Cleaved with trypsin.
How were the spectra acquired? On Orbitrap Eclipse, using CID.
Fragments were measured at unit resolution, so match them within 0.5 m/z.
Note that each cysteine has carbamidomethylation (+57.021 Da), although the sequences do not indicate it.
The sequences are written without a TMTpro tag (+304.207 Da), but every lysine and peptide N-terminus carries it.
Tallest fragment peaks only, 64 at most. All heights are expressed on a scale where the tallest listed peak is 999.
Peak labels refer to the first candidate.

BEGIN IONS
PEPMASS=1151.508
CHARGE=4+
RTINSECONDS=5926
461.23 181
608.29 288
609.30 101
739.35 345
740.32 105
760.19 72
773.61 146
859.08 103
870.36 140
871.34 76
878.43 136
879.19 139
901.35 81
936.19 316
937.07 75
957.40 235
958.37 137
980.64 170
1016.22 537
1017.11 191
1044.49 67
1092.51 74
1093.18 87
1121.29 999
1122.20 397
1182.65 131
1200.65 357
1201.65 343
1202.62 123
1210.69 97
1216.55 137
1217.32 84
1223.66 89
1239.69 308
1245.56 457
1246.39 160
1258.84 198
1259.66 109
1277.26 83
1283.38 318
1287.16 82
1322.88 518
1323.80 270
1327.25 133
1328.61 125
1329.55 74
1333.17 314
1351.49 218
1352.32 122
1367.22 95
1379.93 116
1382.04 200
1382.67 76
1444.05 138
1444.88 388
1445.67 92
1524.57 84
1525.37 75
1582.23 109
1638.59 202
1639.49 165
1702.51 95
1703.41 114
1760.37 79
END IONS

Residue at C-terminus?
Arginine, written R.

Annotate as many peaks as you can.
461.23 -> y4, 608.29 -> y5, 609.30 -> y5 isotope, 739.35 -> y6, 740.32 -> y6 isotope, 773.61 -> b11++, 859.08 -> y14++, 870.36 -> y7, 871.34 -> y7 isotope, 878.43 -> b13++, 936.19 -> b14++, 957.40 -> y8, 958.37 -> y8 isotope, 980.64 -> y17++, 1016.22 -> b15++, 1044.49 -> y18++, 1092.51 -> b7-H2O, 1121.29 -> b17++, 1223.66 -> b8, 1258.84 -> b19++, 1287.16 -> y22++, 1322.88 -> b20++, 1328.61 -> y11, 1329.55 -> y11 isotope, 1351.49 -> b21++, 1367.22 -> y23++, 1379.93 -> b22++, 1444.05 -> b23++, 1524.57 -> b24++, 1638.59 -> b26++, 1702.51 -> b27++

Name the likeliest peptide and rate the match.
EGVMEFLLANHPLDCPICDQGGECDLQDQSMMFGNDR (prob. 99%)

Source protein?
NADH-ubiquinone oxidoreductase 75 kDa subunit, mitochondrial (NDUFS1, P28331), residues 114 to 150.

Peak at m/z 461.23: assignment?
You are looking at y4 at m/z 461.23, which corresponds to the last 4 residues (GNDR), charge 1+.

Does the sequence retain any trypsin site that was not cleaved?
Missed sites: 0.

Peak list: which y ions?
y4, y5, y6, y7, y8, y11, y14, y17, y18, y22 and y23.